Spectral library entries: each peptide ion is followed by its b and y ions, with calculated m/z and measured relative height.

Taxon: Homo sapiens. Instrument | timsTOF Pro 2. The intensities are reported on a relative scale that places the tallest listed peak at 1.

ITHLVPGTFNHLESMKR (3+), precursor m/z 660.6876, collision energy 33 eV
[
352.198 | 0.256 (b(3)+)
465.282 | 0.282 (b(4)+)
507.761 | 1.000 (y(8)++)
521.286 | 0.397 (y(4)+)
564.350 | 0.539 (b(5)+)
631.819 | 0.705 (y(10)++)
650.329 | 0.603 (y(5)+)
708.856 | 0.615 (y(12)++)
758.390 | 0.397 (y(13)++)
763.413 | 0.141 (y(6)+)
814.932 | 0.321 (y(14)++)
883.462 | 0.308 (y(15)++)
900.472 | 0.141 (y(7)+)
1014.515 | 0.372 (y(8)+)
1161.583 | 0.321 (y(9)+)
]

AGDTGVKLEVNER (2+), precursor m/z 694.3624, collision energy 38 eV
[
244.093 | 0.742 (b(3)+)
345.140 | 0.469 (b(4)+)
402.162 | 0.143 (b(5)+)
418.204 | 0.333 (y(3)+)
501.230 | 0.551 (b(6)+)
517.273 | 0.918 (y(4)+)
629.325 | 0.156 (b(7)+)
646.315 | 1.000 (y(5)+)
742.409 | 0.252 (b(8)+)
759.400 | 0.769 (y(6)+)
871.452 | 0.340 (b(9)+)
887.495 | 0.946 (y(7)+)
970.520 | 0.088 (b(10)+)
986.563 | 0.156 (y(8)+)
1043.584 | 0.204 (y(9)+)
1144.632 | 0.224 (y(10)+)
]

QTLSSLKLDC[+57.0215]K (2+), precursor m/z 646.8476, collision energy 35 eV
[
230.114 | 0.403 (b(2)+)
307.143 | 1.000 (y(2)+)
422.170 | 0.172 (y(3)+)
430.230 | 0.075 (b(4)+)
535.254 | 0.582 (y(4)+)
630.346 | 0.537 (b(6)+)
663.349 | 0.373 (y(5)+)
758.441 | 0.149 (b(7)+)
776.433 | 0.388 (y(6)+)
863.466 | 0.403 (y(7)+)
871.525 | 0.097 (b(8)+)
950.498 | 0.396 (y(8)+)
986.552 | 0.090 (b(9)+)
1063.582 | 0.261 (y(9)+)
]

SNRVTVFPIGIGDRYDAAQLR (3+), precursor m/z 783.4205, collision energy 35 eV
[
358.183 | 0.531 (b(3)+)
496.767 | 0.490 (y(8)++)
536.301 | 1.000 (b(10)++)
558.336 | 0.469 (y(5)+)
657.368 | 0.135 (b(6)+)
804.436 | 0.219 (b(7)+)
836.426 | 0.240 (y(7)+)
895.963 | 0.292 (b(16)++)
895.981 | 0.979 (y(16)++)
931.481 | 0.448 (b(17)++)
946.505 | 0.469 (y(17)++)
967.000 | 0.479 (b(18)++)
996.039 | 0.208 (y(18)++)
1014.573 | 0.104 (b(9)+)
1031.029 | 0.417 (b(19)++)
1071.595 | 0.240 (b(10)+)
1074.090 | 0.552 (y(19)++)
1087.571 | 0.115 (b(20)++)
1184.679 | 0.375 (b(11)+)
]

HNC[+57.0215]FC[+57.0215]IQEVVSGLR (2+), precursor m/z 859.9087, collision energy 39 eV
[
252.109 | 0.333 (b(2)+)
412.140 | 0.088 (b(3)+)
432.257 | 0.211 (y(4)+)
531.325 | 0.228 (y(5)+)
559.208 | 0.553 (b(4)+)
630.393 | 1.000 (y(6)+)
719.239 | 0.096 (b(5)+)
759.436 | 0.202 (y(7)+)
832.323 | 0.526 (b(6)+)
887.495 | 0.254 (y(8)+)
960.381 | 0.096 (b(7)+)
1000.579 | 0.193 (y(9)+)
1160.609 | 0.710 (y(10)+)
1188.492 | 0.219 (b(9)+)
1287.561 | 0.219 (b(10)+)
1307.678 | 0.088 (y(11)+)
1467.708 | 0.307 (y(12)+)
1544.698 | 0.114 (b(13)+)
1581.751 | 0.324 (y(13)+)
]

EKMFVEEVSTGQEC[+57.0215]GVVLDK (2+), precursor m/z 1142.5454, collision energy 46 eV
[
375.224 | 1.000 (y(3)+)
536.254 | 0.531 (b(4)+)
635.322 | 0.172 (b(5)+)
764.365 | 0.156 (b(6)+)
790.413 | 0.672 (y(7)+)
893.407 | 0.312 (b(7)+)
919.455 | 0.344 (y(8)+)
992.476 | 0.391 (b(8)+)
1079.508 | 0.375 (b(9)+)
1104.535 | 0.188 (y(10)+)
1180.555 | 0.375 (b(10)+)
1292.615 | 0.891 (y(12)+)
1494.678 | 0.891 (b(13)+)
1520.726 | 0.375 (y(14)+)
]

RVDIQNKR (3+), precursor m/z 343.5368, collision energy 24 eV
[
273.161 | 1.000 (y(4)++)
303.214 | 0.791 (y(2)+)
371.204 | 0.836 (b(3)+)
417.257 | 0.164 (y(3)+)
545.315 | 0.164 (y(4)+)
612.346 | 0.358 (b(5)+)
]